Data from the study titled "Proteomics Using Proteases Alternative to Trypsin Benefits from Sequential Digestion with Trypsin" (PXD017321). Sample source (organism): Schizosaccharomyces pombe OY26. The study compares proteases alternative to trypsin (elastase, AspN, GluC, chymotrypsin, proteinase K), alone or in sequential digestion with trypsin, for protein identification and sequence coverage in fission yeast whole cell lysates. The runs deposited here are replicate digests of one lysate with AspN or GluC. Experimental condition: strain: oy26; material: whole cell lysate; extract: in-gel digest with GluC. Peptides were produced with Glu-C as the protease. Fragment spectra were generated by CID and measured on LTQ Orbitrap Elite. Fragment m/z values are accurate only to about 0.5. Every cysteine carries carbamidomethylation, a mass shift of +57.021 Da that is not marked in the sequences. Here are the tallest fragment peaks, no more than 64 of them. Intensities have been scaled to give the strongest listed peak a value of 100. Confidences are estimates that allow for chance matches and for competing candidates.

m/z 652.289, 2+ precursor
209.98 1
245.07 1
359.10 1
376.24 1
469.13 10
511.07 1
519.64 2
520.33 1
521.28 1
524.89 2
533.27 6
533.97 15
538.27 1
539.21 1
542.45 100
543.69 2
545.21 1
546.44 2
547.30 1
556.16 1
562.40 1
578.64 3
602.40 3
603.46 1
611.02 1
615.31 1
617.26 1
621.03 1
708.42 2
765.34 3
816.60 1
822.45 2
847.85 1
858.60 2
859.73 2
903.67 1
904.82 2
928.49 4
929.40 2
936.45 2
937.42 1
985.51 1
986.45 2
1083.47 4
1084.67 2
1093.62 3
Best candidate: GYPGARYYGGNE - 0.99
Modified residues: none
Elemental formula: C58H78N16O19
Explained intensity: 61%
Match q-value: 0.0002
Source protein: Serine hydroxymethyltransferase, mitochondrial (shm2, Q10104)
Species: Schizosaccharomyces pombe
Residues whose order the peaks leave open: G1-Y2, G4-R6, G9-E12
Marked peaks:
209.98 1 ?
245.07 1 ?
359.10 1 ?
376.24 1 ?
469.13 10 ?
511.07 1 ?
519.64 2 ?
520.33 1 ?
521.28 1 ?
524.89 2 ?
533.27 6 y10-H2O 2+
533.97 15 ?
538.27 1 ?
539.21 1 ?
542.45 100 y10 2+
543.69 2 ?
545.21 1 ?
546.44 2 ?
547.30 1 ?
556.16 1 ?
562.40 1 ?
578.64 3 ?
602.40 3 b6
603.46 1 b6 13C
611.02 1 ?
615.31 1 ?
617.26 1 ?
621.03 1 ?
708.42 2 ?
765.34 3 b7
816.60 1 ?
822.45 2 ?
847.85 1 ?
858.60 2 ?
859.73 2 ?
903.67 1 ?
904.82 2 ?
928.49 4 b8
929.40 2 ?
936.45 2 ?
937.42 1 ?
985.51 1 ?
986.45 2 y9
1083.47 4 y10
1084.67 2 ?
1093.62 3 ?